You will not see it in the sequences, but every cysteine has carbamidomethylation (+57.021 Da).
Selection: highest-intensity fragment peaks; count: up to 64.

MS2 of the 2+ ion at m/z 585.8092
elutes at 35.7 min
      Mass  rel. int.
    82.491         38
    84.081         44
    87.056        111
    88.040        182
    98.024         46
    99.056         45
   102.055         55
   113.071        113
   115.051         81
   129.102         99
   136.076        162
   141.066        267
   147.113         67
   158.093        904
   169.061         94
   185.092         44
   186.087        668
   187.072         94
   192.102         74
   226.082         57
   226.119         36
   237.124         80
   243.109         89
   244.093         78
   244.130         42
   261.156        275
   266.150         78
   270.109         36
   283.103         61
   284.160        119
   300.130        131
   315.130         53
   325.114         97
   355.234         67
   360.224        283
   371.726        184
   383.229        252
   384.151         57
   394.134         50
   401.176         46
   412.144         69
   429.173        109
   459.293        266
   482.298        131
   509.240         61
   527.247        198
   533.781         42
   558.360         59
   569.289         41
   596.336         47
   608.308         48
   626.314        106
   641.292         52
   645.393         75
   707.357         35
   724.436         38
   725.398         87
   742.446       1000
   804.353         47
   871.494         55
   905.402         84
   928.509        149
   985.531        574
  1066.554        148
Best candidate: NAGGEPSVVVNK
Reliability: 0.99
Calculated monoisotopic mass: 1169.6041 Da | Matched intensity: 74% | Cleavages seen: 10 of 11 | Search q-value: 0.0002 | Protein: Chaperonin GroEL (groL, D8DZI6) | Location: 457-468 | Protein's organism: Segatella baroniae | Neutral mass: 1169.604 Da | Order not fixed by the main ion series: N1-A2
Peaks accounted for: 147.11 [y1 +K]; 261.16 [y2 +N]; 360.22 [y3 +V]; 459.29 [y4 +V]; 558.36 [y5 +V]; 645.39 [y6 +S]; 742.45 [y7 +P]; 371.73 [y7^2]; 871.49 [y8 +E]; 928.51 [y9 +G]; 985.53 [y10 +G]; 186.09 [b2 +NA]; 243.11 [b3 +G]; 300.13 [b4 +G]; 429.17 [b5 +E]; 129.10 [y1-H2O]; 244.13 [y2-NH3]; 724.44 [y7-H2O]; 169.06 [b2-NH3]; 226.08 [b3-NH3]; 283.10 [b4-NH3]; 412.14 [b5-NH3]; 87.06 [a1]; 158.09 [a2]; 401.18 [a5]; 115.05 [internal GG]; 185.09 [internal PS]; 187.07 [internal GE]; 244.09 [internal GGE]; 266.15 [internal PSV-H2O]; 284.16 [internal PSV]; 315.13 [internal AGGE]; 383.23 [internal PSVV]; 482.30 [internal PSVVV]; 596.34 [internal PSVVVN]; 84.08 [K-NH3 immonium]; 102.06 [E immonium]

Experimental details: The sample was prepared from Segatella baroniae B14. The sample: strain: B14; material: cells; medium: M2-B. The proteins underwent trypsin digestion. Fragmentation: HCD; instrument: Q Exactive HF.